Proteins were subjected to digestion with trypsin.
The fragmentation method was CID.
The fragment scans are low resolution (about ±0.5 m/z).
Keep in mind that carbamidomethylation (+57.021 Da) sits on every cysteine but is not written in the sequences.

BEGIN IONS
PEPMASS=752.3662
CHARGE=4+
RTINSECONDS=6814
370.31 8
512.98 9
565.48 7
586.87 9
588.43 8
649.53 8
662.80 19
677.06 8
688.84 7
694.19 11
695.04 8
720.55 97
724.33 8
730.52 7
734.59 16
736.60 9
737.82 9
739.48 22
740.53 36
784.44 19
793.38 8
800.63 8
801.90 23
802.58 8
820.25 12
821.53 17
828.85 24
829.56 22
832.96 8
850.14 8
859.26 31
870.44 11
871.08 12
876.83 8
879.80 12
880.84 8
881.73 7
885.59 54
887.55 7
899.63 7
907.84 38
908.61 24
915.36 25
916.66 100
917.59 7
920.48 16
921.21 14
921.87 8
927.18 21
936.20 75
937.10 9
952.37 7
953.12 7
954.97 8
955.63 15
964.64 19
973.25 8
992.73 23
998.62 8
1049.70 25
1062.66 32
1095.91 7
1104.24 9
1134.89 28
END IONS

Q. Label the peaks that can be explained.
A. [(739.48, "y7+"), (370.31, "y7++"), (512.98, "y9++"), (720.55, "y13++"), (801.90, "y14++"), (859.26, "y15++"), (916.66, "y16++"), (973.25, "y17++"), (1104.24, "y19++"), (736.60, "y19+++"), (800.63, "b7+"), (915.36, "b8+"), (1062.66, "b9+"), (588.43, "b10++"), (784.44, "b13++"), (870.44, "b15++"), (1134.89, "b19++"), (850.14, "y15-H2O++"), (832.96, "b14-H2O++"), (887.55, "a8+")]

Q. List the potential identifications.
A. DINKDTIDFIDNYDGNEREPSVLPAR
Chance of being right: 99%

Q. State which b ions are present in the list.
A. b7, b8, b9, b10, b13, b15 and b19.

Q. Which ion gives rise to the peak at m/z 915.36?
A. The peak at m/z 915.36 comes from b8+, that is, the first 8 residues (DINKDTID), charge 1+.